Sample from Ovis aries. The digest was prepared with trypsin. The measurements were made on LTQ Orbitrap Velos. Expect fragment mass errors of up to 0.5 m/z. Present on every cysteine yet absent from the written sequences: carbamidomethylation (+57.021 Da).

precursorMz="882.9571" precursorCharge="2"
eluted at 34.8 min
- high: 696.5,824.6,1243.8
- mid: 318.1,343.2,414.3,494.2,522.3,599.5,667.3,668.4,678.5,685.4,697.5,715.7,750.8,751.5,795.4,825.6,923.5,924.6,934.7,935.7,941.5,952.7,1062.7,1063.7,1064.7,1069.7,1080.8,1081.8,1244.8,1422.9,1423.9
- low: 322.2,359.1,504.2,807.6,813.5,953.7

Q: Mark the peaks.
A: y3 +PVK = 343.2, y4 +A = 414.3, y6 +GQ = 599.5, y7 +P = 696.5, y8 +K = 824.6, y9 +Q = 952.7, y10 +Q = 1080.8, y11 +Y = 1243.8, y12^2 +W = 715.7, b4 = 522.3, b5 +Y = 685.4, b6 +Q = 813.5, b7 +Q = 941.5, b8 +K = 1069.7, b12 = 1422.9, y7-H2O = 678.5, y8-NH3 = 807.6, y9-H2O = 934.7, y9-NH3 = 935.7, y10-H2O = 1062.7, y10-NH3 = 1063.7, b3-H2O = 318.1, b4-H2O = 504.2, b5-H2O = 667.3, b6-H2O = 795.4, b7-H2O = 923.5, a4 = 494.2, y7+i = 697.5, y8+i = 825.6, y9+i = 953.7, y10-NH3+i = 1064.7, y10+i = 1081.8, y11+i = 1244.8, b12+i = 1423.9

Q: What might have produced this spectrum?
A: YTAWYQQKPGQAPVK (secure, 99%)

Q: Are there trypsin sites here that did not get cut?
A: None.

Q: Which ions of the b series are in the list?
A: b4, b5, b6, b7, b8 and b12.

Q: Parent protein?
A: Ig-like domain-containing protein (JEQ12_007521, A0A836CU14), residues 50 to 64 (not unique: other genes encoding it, 1).

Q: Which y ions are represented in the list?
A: y3, y4, y6, y7, y8, y9, y10, y11 and y12.